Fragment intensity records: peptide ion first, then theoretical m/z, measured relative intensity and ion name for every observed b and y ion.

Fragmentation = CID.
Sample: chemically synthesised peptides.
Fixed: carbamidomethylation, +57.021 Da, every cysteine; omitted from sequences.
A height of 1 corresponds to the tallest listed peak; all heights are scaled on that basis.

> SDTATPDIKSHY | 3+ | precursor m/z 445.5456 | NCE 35
182.081,"0.021" y(1)|203.066,"0.128" b(2)
304.114,"0.032" b(3)|324.179,"0.979" y(5)(2+)
406.172,"0.021" y(3)|430.219,"0.053" y(7)(2+)
476.199,"0.021" b(5)|480.743,"0.372" y(8)(2+)
516.261,"0.277" y(9)(2+)|534.267,"0.011" y(4)
566.785,"1.000" y(10)(2+)|577.278,"0.021" b(11)(2+)
624.299,"0.021" y(11)(2+)|688.278,"0.011" b(7)

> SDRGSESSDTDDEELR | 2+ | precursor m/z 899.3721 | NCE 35
288.203,"0.170" y(2)|359.167,"0.050" b(3)
417.246,"0.070" y(3)|540.228,"0.020" y(9)(2+)
546.288,"0.570" y(4)|569.218,"0.010" b(11)(2+)
632.263,"0.210" b(6)|661.315,"0.450" y(5)
719.295,"0.080" b(7)|755.774,"0.030" b(14)(2+)
776.342,"0.040" y(6)|798.343,"1.000" y(14)(2+)
806.328,"0.060" b(8)|812.316,"0.010" b(15)(2+)
855.856,"0.060" y(15)(2+)|877.390,"0.700" y(7)
921.354,"0.710" b(9)|992.417,"0.060" y(8)
1079.449,"0.070" y(9)|1137.429,"0.580" b(11)
1166.481,"0.290" y(10)|1252.456,"0.630" b(12)
1295.523,"0.020" y(11)|1381.499,"0.120" b(13)
1382.555,"0.040" y(12)|1439.577,"0.110" y(13)
1510.541,"0.310" b(14)|1595.678,"0.020" y(14)
1623.625,"0.070" b(15)

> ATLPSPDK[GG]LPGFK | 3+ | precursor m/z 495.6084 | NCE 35
173.092,"0.040" b(2)|402.242,"0.030" y(6)(2+)
448.255,"0.080" y(4)|470.261,"0.020" b(5)
508.282,"0.030" y(8)(2+)|519.285,"0.030" b(9)(2+)
551.798,"0.010" y(9)(2+)|561.340,"0.010" y(5)
567.811,"0.010" b(10)(2+)|600.325,"1.000" y(10)(2+)
656.867,"0.380" y(11)(2+)|707.390,"0.050" y(12)(2+)

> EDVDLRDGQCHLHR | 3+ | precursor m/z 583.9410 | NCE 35
175.119,"0.086" y(1)|245.077,"0.057" b(2)
312.178,"0.171" y(2)|361.679,"0.086" y(5)(2+)
425.262,"0.200" y(3)|454.219,"1.000" y(7)(2+)
459.172,"0.029" b(4)|511.733,"0.086" y(8)(2+)
562.321,"0.200" y(4)|572.256,"0.829" b(5)
589.783,"0.029" y(9)(2+)|646.325,"0.486" y(10)(2+)
663.281,"0.114" b(11)(2+)|703.839,"0.457" y(11)(2+)
719.823,"0.057" b(12)(2+)|722.352,"0.114" y(5)
753.373,"0.343" y(12)(2+)|788.352,"0.257" b(13)(2+)
810.887,"0.114" y(13)(2+)|843.384,"0.200" b(7)

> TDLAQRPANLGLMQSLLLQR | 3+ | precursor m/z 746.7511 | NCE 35
303.178,"0.175" y(2)|330.166,"0.016" b(3)
401.203,"0.016" b(4)|416.262,"0.460" y(3)
429.264,"0.032" y(7)(2+)|484.251,"0.032" b(9)(2+)
494.784,"0.095" y(8)(2+)|529.262,"0.540" b(5)
540.793,"0.079" b(10)(2+)|551.326,"0.016" y(9)(2+)
569.304,"0.127" b(11)(2+)|579.837,"0.032" y(10)(2+)
625.846,"0.302" b(12)(2+)|636.379,"0.048" y(11)(2+)
642.430,"0.286" y(5)|685.363,"0.143" b(6)
691.366,"0.476" b(13)(2+)|693.400,"0.079" y(12)(2+)
729.462,"0.793" y(6)|755.396,"0.079" b(14)(2+)
777.445,"0.079" y(14)(2+)|782.416,"0.048" b(7)
798.912,"0.159" b(15)(2+)|853.453,"0.048" b(8)
855.496,"0.635" y(15)(2+)|857.520,"0.381" y(7)
911.996,"1.000" b(17)(2+)|919.525,"0.143" y(16)(2+)
955.044,"0.095" y(17)(2+)|967.496,"0.079" b(9)
968.538,"0.635" b(18)(2+)|988.561,"0.206" y(8)
1011.586,"0.079" y(18)(2+)|1032.567,"0.397" b(19)(2+)
1069.099,"0.032" y(19)(2+)|1080.580,"0.063" b(10)
1101.645,"0.032" y(9)|1137.601,"0.048" b(11)
1158.666,"0.063" y(10)|1250.685,"0.111" b(12)
1381.726,"0.032" b(13)

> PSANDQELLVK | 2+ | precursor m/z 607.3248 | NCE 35
185.092,"0.076" b(2)|246.181,"0.283" y(2)
256.129,"0.076" b(3)|359.265,"0.272" y(3)
370.172,"0.098" b(4)|422.742,"0.022" y(7)(2+)
472.349,"0.359" y(4)|479.764,"0.076" y(8)(2+)
485.199,"0.837" b(5)|515.282,"0.043" y(9)(2+)
558.798,"0.087" y(10)(2+)|601.392,"0.174" y(5)
613.258,"0.022" b(6)|729.451,"1.000" y(6)
742.300,"0.174" b(7)|844.477,"0.359" y(7)
855.384,"0.304" b(8)|958.520,"0.554" y(8)
968.468,"0.413" b(9)|1029.557,"0.935" y(9)
1067.537,"0.424" b(10)|1116.589,"0.707" y(10)

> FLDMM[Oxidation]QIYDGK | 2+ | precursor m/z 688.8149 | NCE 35
204.134,"0.060" y(2)|261.160,"0.120" b(2)
319.161,"0.150" y(3)|376.187,"0.180" b(3)
435.705,"0.010" y(7)(2+)|482.225,"0.440" y(4)
501.225,"0.020" y(8)(2+)|507.227,"0.040" b(4)
558.739,"0.160" y(9)(2+)|595.309,"0.160" y(5)
654.263,"0.080" b(5)|723.367,"0.150" y(6)
782.321,"0.090" b(6)|870.403,"0.270" y(7)
895.405,"0.270" b(7)|1001.443,"0.220" y(8)
1058.469,"0.160" b(8)|1116.470,"1.000" y(9)
1173.495,"0.210" b(9)|1229.554,"0.030" y(10)
1230.517,"0.040" b(10)

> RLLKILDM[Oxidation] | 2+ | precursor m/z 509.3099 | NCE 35
166.053,"0.455" y(1)|270.192,"0.136" b(2)
281.080,"0.318" y(2)|312.731,"0.091" b(5)(2+)
369.273,"0.182" b(6)(2+)|383.277,"0.045" b(3)
394.164,"0.182" y(3)|426.787,"1.000" b(7)(2+)
624.456,"0.682" b(5)|635.343,"0.091" y(5)
737.540,"0.455" b(6)|748.427,"0.182" y(6)
852.567,"0.591" b(7)

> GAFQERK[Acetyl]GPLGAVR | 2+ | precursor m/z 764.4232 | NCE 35
274.187,"0.040" y(2)|276.134,"0.080" b(3)
345.224,"0.030" y(3)|402.246,"0.170" y(4)
404.193,"0.020" b(4)|420.259,"0.010" y(8)(2+)
430.225,"0.010" b(7)(2+)|458.735,"0.010" b(8)(2+)
498.309,"1.000" y(9)(2+)|515.330,"0.040" y(5)
533.235,"0.030" b(5)|562.830,"0.060" y(10)(2+)
563.804,"0.040" b(10)(2+)|592.315,"0.040" b(11)(2+)
612.383,"0.250" y(6)|626.860,"0.070" y(11)(2+)
627.833,"0.110" b(12)(2+)|669.404,"0.580" y(7)
677.367,"0.030" b(13)(2+)|689.337,"0.200" b(6)
700.394,"0.080" y(12)(2+)|735.912,"0.050" y(13)(2+)
839.510,"0.460" y(8)|859.442,"0.140" b(7)
916.464,"0.180" b(8)|995.611,"0.020" y(9)
1013.516,"0.020" b(9)|1124.653,"0.010" y(10)
1126.600,"0.190" b(10)|1183.622,"0.070" b(11)
1254.659,"0.140" b(12)|1353.727,"0.370" b(13)

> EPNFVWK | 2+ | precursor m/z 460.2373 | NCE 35
147.113,"0.080" y(1)|333.192,"0.700" y(2)
347.190,"0.080" y(5)(2+)|432.261,"1.000" y(3)
579.329,"0.100" y(4)|693.372,"0.050" y(5)

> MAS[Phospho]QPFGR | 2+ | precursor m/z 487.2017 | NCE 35
175.119,"0.110" y(1)|203.085,"0.180" b(2)
232.140,"0.090" y(2)|238.634,"0.020" y(4)(2+)
302.664,"0.010" y(5)(2+)|370.083,"0.090" b(3)
379.209,"0.050" y(3)|386.163,"0.020" y(6)(2+)
421.681,"0.050" y(7)(2+)|476.262,"1.000" y(4)
498.142,"0.050" b(4)|604.320,"0.130" y(5)
742.263,"0.010" b(6)|771.319,"0.220" y(6)
842.356,"0.090" y(7)